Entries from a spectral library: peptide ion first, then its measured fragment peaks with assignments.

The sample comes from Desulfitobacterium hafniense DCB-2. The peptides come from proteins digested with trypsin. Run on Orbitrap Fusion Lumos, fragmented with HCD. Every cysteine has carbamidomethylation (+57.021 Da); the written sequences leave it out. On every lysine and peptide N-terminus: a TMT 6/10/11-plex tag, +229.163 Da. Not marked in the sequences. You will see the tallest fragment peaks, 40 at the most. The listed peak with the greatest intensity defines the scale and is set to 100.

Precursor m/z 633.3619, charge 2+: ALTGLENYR
110.072	7	?
136.077	37	imm. Y
158.094	17	y1-NH3
173.151	6	?
175.121	36	y1
178.252	15	?
186.155	7	?
188.161	13	?
206.094	7	?
230.172	100	tag ion
250.121	9	?
254.152	7	int. LTG-H2O
272.163	7	int. LTG
273.215	22	a1
301.210	43	b1
321.159	14	y2-NH3
338.185	11	y2
376.279	9	?
386.300	7	a2
414.295	24	b2
435.202	13	y3-NH3
447.317	8	?
452.229	19	y3
515.343	17	b3
572.365	52	b4
657.455	16	a5
685.450	30	b5
751.378	13	y6
786.498	7	a6
814.493	25	b6
852.426	16	y7
928.536	17	b7
965.510	20	y8
1036.548	14	?
1090.561	7	?
1091.566	8	?
1107.585	35	?
1108.585	58	?
1110.594	30	?
1111.593	31	?
Conf.: 0.99

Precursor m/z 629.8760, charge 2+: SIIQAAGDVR
116.072	4	?
120.082	3	?
142.099	4	?
158.094	7	y1-NH3
169.098	4	?
175.121	26	y1
178.255	4	?
186.155	4	?
188.161	5	?
214.157	3	int. IQ-CO
230.172	50	tag ion
230.180	4	?
242.152	4	int. IQ
257.163	7	y2-NH3
274.190	100	y2
287.195	4	?
289.210	5	a1
317.205	22	b1
329.242	3	?
331.221	3	?
359.217	5	?
376.280	8	?
402.295	11	a2
430.291	20	b2
543.376	21	b3
573.349	3	?
583.873	6	?
620.890	8	?
641.388	3	?
671.435	17	b4
716.375	4	y7
742.474	8	b5
813.509	6	b6
829.458	4	y8
942.547	5	y9
985.560	30	b8
1029.579	6	?
1100.618	14	?
1103.625	10	?
1104.624	10	?
Conf.: 0.99

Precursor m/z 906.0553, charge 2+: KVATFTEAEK
173.151	7	?
175.158	4	?
176.161	5	?
186.154	7	?
188.161	6	?
230.172	100	tag ion
230.179	4	?
247.199	4	?
376.279	32	y1
433.313	4	?
505.323	12	y2
559.438	22	a1
576.360	18	y3
587.433	53	b1
658.507	13	a2
686.502	24	b2
705.403	7	y4
757.539	21	b3
806.452	8	y5
830.594	8	a4
840.576	4	b4-H2O
858.588	14	b4
953.520	6	y6
977.661	9	a5
1005.657	11	b5
1054.569	8	y7
1078.711	4	a6
1106.705	9	b6
1125.606	13	y8
1207.753	7	a7
1217.739	4	b7-H2O
1224.675	8	y9
1235.747	15	b7
1306.784	9	b8
1435.828	8	b9
1453.838	5	?
1581.931	5	?
1652.976	8	?
1653.970	12	?
1655.980	13	?
Conf.: 0.99

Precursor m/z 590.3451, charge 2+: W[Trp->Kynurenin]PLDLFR
116.072	9	?
120.082	34	imm. F
146.061	11	?
158.094	12	y1-NH3
166.055	18	?
174.057	24	?
175.120	57	y1
178.248	24	?
178.255	64	?
183.151	9	?
188.161	10	?
199.110	18	?
210.627	11	?
230.172	38	tag ion
233.166	12	?
247.199	100	?
251.141	11	?
263.108	65	?
305.164	25	y2-NH3
322.190	9	y2
324.686	11	?
326.174	61	int. PLD
376.280	9	?
420.248	67	b1
423.228	11	?
435.275	74	y3
439.259	10	int. PLDL
478.259	12	?
586.344	9	?
648.365	12	?
745.414	82	b4
760.441	62	y6
845.447	11	?
858.502	11	b5
863.455	13	?
870.498	11	?
933.490	34	?
1021.556	26	?
1022.555	37	?
1024.566	20	?
Conf.: 0.90

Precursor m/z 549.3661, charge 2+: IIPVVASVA
116.072	3	?
120.082	3	?
154.851	2	?
159.078	4	int. AS
159.114	10	int. SV-CO
166.015	2	?
169.135	3	?
178.251	31	?
181.043	2	?
187.109	5	int. SV
189.125	5	y2
191.489	2	?
230.172	15	tag ion
240.136	13	?
248.645	3	?
263.847	3	?
270.401	3	?
277.201	10	?
295.439	3	?
315.262	9	a1
327.169	3	?
343.257	27	b1
380.870	2	?
415.224	3	?
428.346	3	a2
456.342	73	b2
460.776	3	?
490.665	3	?
493.186	3	?
496.420	3	?
553.395	6	b3
624.470	14	a4
652.465	100	b4
723.536	4	a5
749.505	3	?
751.534	27	b5
822.570	8	b6
891.592	20	b7-H2O
909.604	3	b7
1085.455	3	?
Conf.: 0.99

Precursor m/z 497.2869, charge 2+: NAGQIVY
101.072	2	imm. Q
116.072	2	?
120.082	3	?
136.077	12	imm. Y
158.094	3	?
165.056	7	?
175.120	9	?
178.252	9	?
182.083	9	y1
185.166	2	?
230.172	21	tag ion
236.642	5	?
248.645	5	?
281.152	3	y2
338.185	2	?
344.216	10	b1
376.279	8	?
387.259	3	a2
415.254	14	b2
433.301	5	?
472.276	31	b3
473.333	4	?
485.334	2	?
489.303	18	?
556.371	2	?
572.341	28	a4
593.318	7	?
600.335	100	b4
641.321	3	?
658.341	3	?
685.426	12	a5
706.404	3	?
713.420	19	b5
729.368	3	?
745.374	2	?
747.380	3	?
765.416	3	?
835.474	2	?
836.474	3	?
838.482	3	?
Conf.: 0.99